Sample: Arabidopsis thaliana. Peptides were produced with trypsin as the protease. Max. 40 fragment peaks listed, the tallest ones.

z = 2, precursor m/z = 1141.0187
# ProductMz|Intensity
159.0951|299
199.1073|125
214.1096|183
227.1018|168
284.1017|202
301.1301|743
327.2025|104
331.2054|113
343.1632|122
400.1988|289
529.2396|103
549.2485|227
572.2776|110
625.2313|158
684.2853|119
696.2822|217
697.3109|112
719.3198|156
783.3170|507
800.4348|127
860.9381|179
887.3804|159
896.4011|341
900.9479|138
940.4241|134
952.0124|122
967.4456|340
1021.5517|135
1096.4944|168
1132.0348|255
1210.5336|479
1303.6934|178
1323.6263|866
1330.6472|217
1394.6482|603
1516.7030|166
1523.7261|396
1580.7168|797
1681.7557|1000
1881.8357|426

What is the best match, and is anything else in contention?
WNVEATGEALNEALSM[Oxidation]SDAEK
Chance of being right: 99%

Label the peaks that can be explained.
y5 = 549.25, y6 = 696.28, y7 = 783.32, y8 = 896.40, y9 = 967.45, y10 = 1096.49, y11 = 1210.53, y12 = 1323.63, y13 = 1394.65, y15 = 1580.72, y16 = 1681.76, y18 = 1881.84, b2 = 301.13, b3 = 400.20, b4 = 529.24, b8 = 887.38, y7-CH4SO = 719.32, y13-CH4SO = 1330.65, y15-CH4SO = 1516.70, b2-NH3 = 284.10, b6-NH3 = 684.29, b9-H2O = 940.42, prec-H2O^2 = 1132.03, int NVE = 343.16